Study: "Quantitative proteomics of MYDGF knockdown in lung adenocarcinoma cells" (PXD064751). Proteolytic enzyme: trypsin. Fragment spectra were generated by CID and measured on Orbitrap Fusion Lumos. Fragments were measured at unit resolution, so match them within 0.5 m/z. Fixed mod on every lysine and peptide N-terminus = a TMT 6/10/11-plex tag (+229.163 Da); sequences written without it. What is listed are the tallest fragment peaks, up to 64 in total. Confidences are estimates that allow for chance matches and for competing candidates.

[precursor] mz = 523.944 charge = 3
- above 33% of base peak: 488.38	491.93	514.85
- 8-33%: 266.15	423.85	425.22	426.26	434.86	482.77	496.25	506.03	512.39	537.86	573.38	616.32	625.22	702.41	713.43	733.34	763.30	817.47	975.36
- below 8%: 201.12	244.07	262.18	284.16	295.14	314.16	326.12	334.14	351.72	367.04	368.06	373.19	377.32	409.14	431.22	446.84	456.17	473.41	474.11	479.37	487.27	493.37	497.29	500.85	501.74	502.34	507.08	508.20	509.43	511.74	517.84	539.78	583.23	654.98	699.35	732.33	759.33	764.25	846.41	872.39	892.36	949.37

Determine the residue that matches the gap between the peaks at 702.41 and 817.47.
A residue mass of 115.03, that of aspartate (D), matches the observed gap of 115.06.

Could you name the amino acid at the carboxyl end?
Arginine, written R.

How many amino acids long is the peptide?
11 residues in total.

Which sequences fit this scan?
YVPLDQEAYSR (high)

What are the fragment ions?
262.18 [y2+]; 377.32 [y6++]; 425.22 [y3+]; 434.86 [y7++]; 496.25 [y4+]; 497.29 [y4+ iso1]; 537.86 [b7++]; 539.78 [y9++]; 573.38 [b8++]; 625.22 [y5+]; 702.41 [b4+]; 817.47 [b5+]

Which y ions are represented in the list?
y2, y3, y4, y5, y6, y7 and y9.

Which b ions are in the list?
b4, b5, b7 and b8.

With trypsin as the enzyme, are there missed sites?
Count: 0.

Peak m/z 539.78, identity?
m/z: 539.78 | Ion: y9++ | Description: the last 9 residues (PLDQEAYSR), charge 2+